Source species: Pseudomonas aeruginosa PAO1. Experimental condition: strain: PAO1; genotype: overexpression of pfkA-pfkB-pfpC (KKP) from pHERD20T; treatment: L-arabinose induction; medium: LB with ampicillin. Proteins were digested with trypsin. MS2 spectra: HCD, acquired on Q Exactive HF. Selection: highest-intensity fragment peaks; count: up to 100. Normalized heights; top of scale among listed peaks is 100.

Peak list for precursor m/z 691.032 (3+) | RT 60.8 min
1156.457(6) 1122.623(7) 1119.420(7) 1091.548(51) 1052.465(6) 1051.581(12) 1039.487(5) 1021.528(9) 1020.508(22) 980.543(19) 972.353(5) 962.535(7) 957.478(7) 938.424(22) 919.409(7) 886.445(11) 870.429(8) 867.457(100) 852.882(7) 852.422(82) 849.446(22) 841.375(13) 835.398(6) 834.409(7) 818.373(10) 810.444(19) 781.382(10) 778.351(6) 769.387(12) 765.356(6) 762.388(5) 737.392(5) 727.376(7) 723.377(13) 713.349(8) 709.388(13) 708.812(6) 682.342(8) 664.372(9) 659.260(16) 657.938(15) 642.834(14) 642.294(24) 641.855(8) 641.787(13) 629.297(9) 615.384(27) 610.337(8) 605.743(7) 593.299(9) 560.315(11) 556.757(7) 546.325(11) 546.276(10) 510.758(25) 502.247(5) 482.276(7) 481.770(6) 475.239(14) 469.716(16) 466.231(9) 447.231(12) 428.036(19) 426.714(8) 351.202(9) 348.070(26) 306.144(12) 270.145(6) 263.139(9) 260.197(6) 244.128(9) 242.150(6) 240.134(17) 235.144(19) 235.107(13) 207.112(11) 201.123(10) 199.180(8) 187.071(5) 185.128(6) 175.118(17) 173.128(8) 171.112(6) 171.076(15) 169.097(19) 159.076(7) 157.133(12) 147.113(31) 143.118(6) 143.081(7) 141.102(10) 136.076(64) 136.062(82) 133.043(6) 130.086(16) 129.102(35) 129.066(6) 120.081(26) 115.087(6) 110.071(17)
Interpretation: TVIHTDNAPAAIGTYSQAIK
Posterior probability: 99%
Also possible: none
PTMs: none | Chemical formula: C91H147N25O30 | Calculated mass: 2070.0746 Da | Matched intensity: 51% | Bonds covered: 11 of 19 | Source protein: RidA family protein (PA5339, Q9HTL9) | Organism: Pseudomonas aeruginosa | Neutral mass: 2070.074 Da | Order taken from the database: T1-V2, I3-N7, G13-T14, S16-A18
Explained peaks:
  867.457 y8+
  852.422 b8+
  136.076 imm Y
  1091.548 b11+
  129.102 y1-H2O+
  147.113 y1+
  510.758 b10++
  849.446 y8-H2O+
  1020.508 b10+
  980.543 y9+
  169.097 int(AP)
  240.134 int(APA)
  110.071 imm H
  130.086 y1-NH3+
  475.239 b9++
  709.388 y6+
  1051.581 y10+
  157.133 int(AI-CO)
  546.325 y5+
  781.382 b7+
  546.276 b11++
  141.102 int(AP-CO)
  201.123 b2+
  466.231 b9-H2O++
  426.714 b8++
  173.128 a2+
  610.337 y12++
  159.076 int(GT)
  1122.623 y11+
  834.409 b8-H2O+
  143.081 int(AA)
  482.276 y9-H2O++ M+1
  962.535 y9-H2O+
  171.112 int(IG)
  481.770 y9-H2O++
  143.118 int(IG-CO)
  115.087 int(AA-CO)
  242.150 int(AIG)
  835.398 b8-NH3+
  185.128 int(AI)
  260.197 y2+
  502.247 b10-NH3++